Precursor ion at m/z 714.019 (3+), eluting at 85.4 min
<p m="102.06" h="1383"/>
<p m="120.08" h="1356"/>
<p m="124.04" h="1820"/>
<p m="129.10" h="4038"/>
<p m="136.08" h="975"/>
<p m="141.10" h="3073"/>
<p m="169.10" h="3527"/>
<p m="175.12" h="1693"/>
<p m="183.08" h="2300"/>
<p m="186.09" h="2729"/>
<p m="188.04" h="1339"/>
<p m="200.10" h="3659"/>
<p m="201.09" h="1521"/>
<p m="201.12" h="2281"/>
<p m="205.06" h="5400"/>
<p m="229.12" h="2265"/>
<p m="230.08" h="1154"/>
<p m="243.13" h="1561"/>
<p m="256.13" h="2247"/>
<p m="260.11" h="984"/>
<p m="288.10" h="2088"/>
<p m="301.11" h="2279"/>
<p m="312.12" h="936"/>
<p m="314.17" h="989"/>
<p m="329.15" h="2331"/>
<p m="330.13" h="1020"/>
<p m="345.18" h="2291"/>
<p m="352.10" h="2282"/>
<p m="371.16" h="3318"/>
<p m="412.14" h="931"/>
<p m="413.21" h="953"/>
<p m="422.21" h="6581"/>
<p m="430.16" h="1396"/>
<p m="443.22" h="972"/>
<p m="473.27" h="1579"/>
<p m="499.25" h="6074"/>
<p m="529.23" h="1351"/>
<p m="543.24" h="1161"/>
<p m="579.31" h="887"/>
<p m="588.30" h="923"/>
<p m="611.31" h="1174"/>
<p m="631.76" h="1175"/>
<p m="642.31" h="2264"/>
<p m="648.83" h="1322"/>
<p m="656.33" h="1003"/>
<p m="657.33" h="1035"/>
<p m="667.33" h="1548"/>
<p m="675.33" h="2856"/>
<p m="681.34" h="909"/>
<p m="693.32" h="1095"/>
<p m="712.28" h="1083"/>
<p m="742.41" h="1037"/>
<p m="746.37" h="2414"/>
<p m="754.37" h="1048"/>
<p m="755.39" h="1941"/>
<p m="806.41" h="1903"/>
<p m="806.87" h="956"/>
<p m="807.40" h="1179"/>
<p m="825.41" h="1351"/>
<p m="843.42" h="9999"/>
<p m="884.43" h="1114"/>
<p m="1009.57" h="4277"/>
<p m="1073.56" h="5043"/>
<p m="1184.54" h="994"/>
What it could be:
1. (cam)-AAEAELLEANDLPASDKPASA - 0.60
2. anything else - 0.40
Precursor neutral mass: 2139.035 Da
Matched peaks: immonium E at 102.06; b2 at 200.10; PAS internal at 256.13; AND internal at 301.11; AEL internal at 314.17; b3 at 329.15; y4 at 345.18; PASD internal at 371.16; y9-H2O²⁺ at 413.21; y9²⁺ at 422.21; EAND internal at 430.16; y5 at 473.27; PASDK internal at 499.25; b5 at 529.23; y6 at 588.30; b6 at 642.31; y7 at 675.33; y14²⁺ at 693.32; y8 at 746.37; b7 at 755.39; y16²⁺ at 806.41; y9-H2O at 825.41; y9 at 843.42; b8 at 884.43; b11 at 1184.54

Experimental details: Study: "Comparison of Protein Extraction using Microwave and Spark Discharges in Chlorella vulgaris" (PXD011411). Organism(s): Chlorella vulgaris. Sample details: material: whole cells; treatment: spark discharge; extract: pellet; time: directly processed. Protease: trypsin. Acquisition: HCD on Q Exactive.